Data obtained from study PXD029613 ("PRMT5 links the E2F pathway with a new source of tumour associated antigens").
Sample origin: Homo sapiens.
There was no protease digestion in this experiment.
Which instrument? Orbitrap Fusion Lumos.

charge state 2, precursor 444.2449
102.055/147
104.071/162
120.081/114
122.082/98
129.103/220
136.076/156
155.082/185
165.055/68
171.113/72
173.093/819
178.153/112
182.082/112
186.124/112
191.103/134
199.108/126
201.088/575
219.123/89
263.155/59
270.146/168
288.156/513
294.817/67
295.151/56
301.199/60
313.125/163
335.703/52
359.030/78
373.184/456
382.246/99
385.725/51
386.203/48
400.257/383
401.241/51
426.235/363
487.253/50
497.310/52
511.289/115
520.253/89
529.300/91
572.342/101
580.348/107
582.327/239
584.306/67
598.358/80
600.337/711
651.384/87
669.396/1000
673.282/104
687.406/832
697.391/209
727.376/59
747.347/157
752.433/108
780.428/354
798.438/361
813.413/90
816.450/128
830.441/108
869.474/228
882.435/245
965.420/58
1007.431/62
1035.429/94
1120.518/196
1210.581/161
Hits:
1) AEGKTLPTA, secure
Modified residues: none | Theoretical neutral mass: 886.4760 Da | Precursor mass error: -0.8 ppm | Bonds covered: 7 of 8 | Protein: Histone-lysine N-methyltransferase SETD1A (SETD1A, O15047) | Protein positions: 780-788 | Organism: Homo sapiens | Observed mass: 886.475 Da | Order taken from the database: G3-K4
Ion assignments: 191.103 (y2) | 288.156 (y3) | 401.241 (y4) | 687.406 (y7) | 816.450 (y8) | 201.088 (b2) | 386.203 (b4) | 487.253 (b5) | 600.337 (b6) | 697.391 (b7) | 798.438 (b8) | 270.146 (y3-H2O) | 669.396 (y7-H2O) | 582.327 (b6-H2O) | 780.428 (b8-H2O) | 173.093 (a2) | 572.342 (a6) | 171.113 (int(PT-CO)) | 186.124 (int(GK)) | 199.108 (int(PT)) | 400.257 (int(GKTL)) | 102.055 (immonium E)